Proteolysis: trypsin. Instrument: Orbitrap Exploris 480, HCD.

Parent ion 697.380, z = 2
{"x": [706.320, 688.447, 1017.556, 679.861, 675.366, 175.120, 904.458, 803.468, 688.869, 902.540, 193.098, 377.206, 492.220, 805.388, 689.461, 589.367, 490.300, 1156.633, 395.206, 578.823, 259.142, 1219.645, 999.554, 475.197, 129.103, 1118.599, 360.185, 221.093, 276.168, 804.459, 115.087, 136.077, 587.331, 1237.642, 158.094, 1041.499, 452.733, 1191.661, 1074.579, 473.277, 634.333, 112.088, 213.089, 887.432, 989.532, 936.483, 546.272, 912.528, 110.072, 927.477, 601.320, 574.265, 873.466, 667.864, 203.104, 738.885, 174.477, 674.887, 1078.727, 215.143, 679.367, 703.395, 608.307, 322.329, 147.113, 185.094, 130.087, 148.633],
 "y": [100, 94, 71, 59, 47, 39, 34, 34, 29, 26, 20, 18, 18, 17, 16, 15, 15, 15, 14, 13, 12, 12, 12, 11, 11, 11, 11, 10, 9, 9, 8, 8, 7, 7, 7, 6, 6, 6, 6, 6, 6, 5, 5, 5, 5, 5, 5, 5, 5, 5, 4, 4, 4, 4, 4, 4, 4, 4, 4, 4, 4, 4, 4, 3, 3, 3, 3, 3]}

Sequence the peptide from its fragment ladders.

The 2+ precursor ion, m/z 697.380, has neutral mass 1392.745 Da.

The y ions, taken from the C-terminus, build up from water plus a proton (19.018):
y1 175.120: +156.102 = R
y2 276.168: +101.048 = T
y4 490.300: +214.132 = a gap that fits L/I + T (order open)
y5 589.367: +99.067 = V
y6 688.447: +99.080 = V
y7 803.468: +115.021 = D
y8 902.540: +99.072 = V
The whole peptide (MH+) lies 491.21 above the last y ion, matching an unassigned stretch

b ions: N-terminus first, starting mass one proton (1.007):
b2 221.093: +220.086 = a gap that fits G + Y (order open)
b4 492.220: +271.127 = a gap that fits D + R (order open)
b6 706.320: +214.100 = a gap that fits D + V (order open)
b7 805.388: +99.068 = V
b8 904.458: +99.070 = V
b9 1017.556: +113.098 = L/I
b10 1118.599: +101.043 = T
b11 1219.645: +101.046 = T
Going from the last b ion to the whole peptide (MH+ minus water): 156.10 = R

The steps fix [gap 220.086][gap 271.127]VDVVLTTR, where a mass stands for residues that they leave open. Each L may be isoleucine.

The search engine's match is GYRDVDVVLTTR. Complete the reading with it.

- GY: calculated 220.085, observed 220.086
- RD: calculated 271.128, observed 271.127
The peptide's calculated mass is 1392.736 Da.

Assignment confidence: 99%
Ion assignments:
175.12 → y(1)
276.17 → y(2)
490.30 → y(4)
589.37 → y(5)
688.45 → y(6)
803.47 → y(7)
902.54 → y(8)
587.33 → y(10)^2
221.09 → b(2)
492.22 → b(4)
706.32 → b(6)
805.39 → b(7)
904.46 → b(8)
452.73 → b(8)^2
1017.56 → b(9)
1118.60 → b(10)
1219.65 → b(11)
158.09 → y(1)-NH3
259.14 → y(2)-NH3
360.19 → y(3)-NH3
473.28 → y(4)-NH3
999.55 → y(9)-H2O
1156.63 → y(10)-NH3
578.82 → y(10)-NH3^2
475.20 → b(4)-NH3
574.27 → b(5)-NH3
887.43 → b(8)-NH3
601.32 → b(11)-H2O^2
193.10 → a(2)
688.87 → parent-NH3^2
185.09 → internal-TT-H2O
203.10 → internal-TT
112.09 → R-NH3 immonium
136.08 → Y immonium